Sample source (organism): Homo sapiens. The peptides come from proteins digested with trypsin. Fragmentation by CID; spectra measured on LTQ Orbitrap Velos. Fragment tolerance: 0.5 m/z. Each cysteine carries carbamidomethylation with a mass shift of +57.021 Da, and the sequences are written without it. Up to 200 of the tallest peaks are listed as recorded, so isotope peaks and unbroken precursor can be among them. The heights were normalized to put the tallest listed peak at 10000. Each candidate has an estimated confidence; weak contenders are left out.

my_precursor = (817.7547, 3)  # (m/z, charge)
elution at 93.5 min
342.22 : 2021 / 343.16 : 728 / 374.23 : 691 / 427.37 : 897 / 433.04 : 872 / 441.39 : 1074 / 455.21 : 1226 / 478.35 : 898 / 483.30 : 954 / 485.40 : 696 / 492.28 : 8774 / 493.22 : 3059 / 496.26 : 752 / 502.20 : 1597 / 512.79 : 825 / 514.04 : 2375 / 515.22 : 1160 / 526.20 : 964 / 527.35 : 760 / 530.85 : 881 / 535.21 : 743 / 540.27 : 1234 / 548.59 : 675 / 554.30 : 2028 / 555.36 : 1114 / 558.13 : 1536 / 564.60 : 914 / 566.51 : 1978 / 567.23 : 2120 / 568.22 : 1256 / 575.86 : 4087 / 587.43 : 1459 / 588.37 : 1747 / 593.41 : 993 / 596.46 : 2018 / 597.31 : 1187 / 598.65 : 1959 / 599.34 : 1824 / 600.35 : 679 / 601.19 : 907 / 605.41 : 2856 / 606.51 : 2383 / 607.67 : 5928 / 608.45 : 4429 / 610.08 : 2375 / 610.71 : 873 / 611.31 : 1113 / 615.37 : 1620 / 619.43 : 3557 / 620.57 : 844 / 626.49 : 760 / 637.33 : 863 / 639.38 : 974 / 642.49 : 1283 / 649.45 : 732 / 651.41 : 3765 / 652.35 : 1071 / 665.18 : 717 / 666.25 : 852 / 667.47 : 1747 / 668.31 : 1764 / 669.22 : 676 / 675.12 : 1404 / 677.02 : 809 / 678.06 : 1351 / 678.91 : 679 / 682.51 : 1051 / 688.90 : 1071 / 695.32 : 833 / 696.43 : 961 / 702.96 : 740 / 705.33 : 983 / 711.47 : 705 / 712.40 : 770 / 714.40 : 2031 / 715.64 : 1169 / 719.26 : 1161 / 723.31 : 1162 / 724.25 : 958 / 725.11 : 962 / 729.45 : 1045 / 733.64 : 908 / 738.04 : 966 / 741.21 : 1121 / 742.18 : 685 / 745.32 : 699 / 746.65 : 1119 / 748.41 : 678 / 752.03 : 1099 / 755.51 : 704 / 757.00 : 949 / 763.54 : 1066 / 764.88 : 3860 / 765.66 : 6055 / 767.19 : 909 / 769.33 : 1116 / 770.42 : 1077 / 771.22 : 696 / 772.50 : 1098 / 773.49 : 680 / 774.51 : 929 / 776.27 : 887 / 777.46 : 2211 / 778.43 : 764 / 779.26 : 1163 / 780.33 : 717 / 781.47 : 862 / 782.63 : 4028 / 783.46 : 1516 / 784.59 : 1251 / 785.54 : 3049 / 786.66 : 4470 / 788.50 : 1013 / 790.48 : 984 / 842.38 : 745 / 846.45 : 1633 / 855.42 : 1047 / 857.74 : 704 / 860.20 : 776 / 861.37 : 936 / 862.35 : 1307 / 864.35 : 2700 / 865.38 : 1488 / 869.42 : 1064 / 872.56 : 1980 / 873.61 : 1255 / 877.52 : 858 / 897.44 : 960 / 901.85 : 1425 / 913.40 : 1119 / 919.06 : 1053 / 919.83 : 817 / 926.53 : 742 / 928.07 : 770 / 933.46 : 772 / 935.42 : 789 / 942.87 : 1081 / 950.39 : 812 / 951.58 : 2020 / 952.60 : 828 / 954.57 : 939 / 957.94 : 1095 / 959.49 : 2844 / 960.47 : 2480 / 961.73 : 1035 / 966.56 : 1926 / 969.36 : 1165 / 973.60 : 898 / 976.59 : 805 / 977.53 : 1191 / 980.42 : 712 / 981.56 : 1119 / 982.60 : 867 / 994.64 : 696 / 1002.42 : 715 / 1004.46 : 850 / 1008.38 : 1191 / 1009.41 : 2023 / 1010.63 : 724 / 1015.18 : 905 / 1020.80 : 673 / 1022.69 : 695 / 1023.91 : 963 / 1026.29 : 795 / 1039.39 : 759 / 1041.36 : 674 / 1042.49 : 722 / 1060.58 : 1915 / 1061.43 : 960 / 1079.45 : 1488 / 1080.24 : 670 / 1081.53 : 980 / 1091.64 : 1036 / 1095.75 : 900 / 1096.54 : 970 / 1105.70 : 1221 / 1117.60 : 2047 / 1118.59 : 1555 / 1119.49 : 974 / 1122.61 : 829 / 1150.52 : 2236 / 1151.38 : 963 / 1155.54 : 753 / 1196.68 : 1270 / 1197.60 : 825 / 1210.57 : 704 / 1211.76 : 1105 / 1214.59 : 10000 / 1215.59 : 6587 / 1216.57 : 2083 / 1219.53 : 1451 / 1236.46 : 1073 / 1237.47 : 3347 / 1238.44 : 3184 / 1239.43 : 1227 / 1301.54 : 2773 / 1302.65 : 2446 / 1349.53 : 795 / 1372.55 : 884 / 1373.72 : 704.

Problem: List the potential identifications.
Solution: SMAHSPGPVSQASPGTSSAVLFLSK[+8.0142]
Match confidence: near certain, 99%
Other possibilities: none in contention

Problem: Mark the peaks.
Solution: y4+ at 502.20, b5+ at 514.04, b12++ at 575.86, y12++ at 607.67, y5+ at 615.37, b13++ at 619.43, y13++ at 651.41, b7+ or b14++ at 668.31, b15++ or y6-H2O+ at 696.43, y6+ at 714.40, y7+ at 785.54, b17++ at 790.48, b9+ at 864.35, b9+ isotope at 865.38, b19++ at 869.42, y8+ at 872.56, y8+ isotope at 873.61, b20++ at 919.06, y9+ at 959.49, y10-H2O+ at 1042.49, y10+ at 1060.58, b11+ at 1079.45, y22++ at 1081.53, b23++ at 1105.70, y11+ at 1117.60, y11+ isotope at 1118.59, b12+ at 1150.52, b12+ isotope at 1151.38, y12+ at 1214.59, y12+ isotope at 1215.59, b13+ at 1237.47, b13+ isotope at 1238.44, y13+ at 1301.54, y13+ isotope at 1302.65, y14+ at 1372.55, y14+ isotope at 1373.72

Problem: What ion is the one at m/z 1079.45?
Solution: The signal at m/z 1079.45 is annotated b11+: the first 11 residues (SMAHSPGPVSQ), charge 1+.